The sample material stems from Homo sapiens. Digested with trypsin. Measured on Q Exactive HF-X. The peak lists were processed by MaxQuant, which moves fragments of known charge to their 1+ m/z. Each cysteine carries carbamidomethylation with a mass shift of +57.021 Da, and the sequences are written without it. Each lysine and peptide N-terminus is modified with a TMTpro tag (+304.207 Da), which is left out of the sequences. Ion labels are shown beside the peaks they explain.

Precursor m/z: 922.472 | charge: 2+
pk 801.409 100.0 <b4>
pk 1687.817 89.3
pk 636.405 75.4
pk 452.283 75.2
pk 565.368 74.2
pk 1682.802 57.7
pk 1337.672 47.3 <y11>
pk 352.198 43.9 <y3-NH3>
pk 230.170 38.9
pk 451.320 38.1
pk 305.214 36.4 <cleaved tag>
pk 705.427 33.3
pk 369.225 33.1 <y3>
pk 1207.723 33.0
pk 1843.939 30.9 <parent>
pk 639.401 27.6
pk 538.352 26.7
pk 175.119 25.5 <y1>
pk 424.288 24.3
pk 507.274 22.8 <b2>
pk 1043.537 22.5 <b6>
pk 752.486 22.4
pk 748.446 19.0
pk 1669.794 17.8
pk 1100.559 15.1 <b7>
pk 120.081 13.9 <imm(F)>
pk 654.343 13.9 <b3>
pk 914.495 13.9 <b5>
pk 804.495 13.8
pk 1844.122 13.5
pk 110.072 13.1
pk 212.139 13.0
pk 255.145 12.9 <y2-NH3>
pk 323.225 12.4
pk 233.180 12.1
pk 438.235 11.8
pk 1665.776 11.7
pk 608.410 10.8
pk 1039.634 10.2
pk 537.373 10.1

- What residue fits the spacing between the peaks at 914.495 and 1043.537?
  The gap comes to 129.042. The residue that fits is glutamate (E), residue mass 129.043.

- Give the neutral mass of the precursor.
  1842.929 Da. Working: subtract the proton mass 1.00728 from the m/z, then multiply by 2.

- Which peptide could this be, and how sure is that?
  {"SDFFLEGPFMPPR": "near certain, 99%"}

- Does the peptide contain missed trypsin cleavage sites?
  Zero missed sites.

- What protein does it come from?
  Eukaryotic translation initiation factor 4 gamma 2 (EIF4G2, P78344), residues 348 to 360.

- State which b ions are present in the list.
  b2, b3, b4, b5, b6 and b7.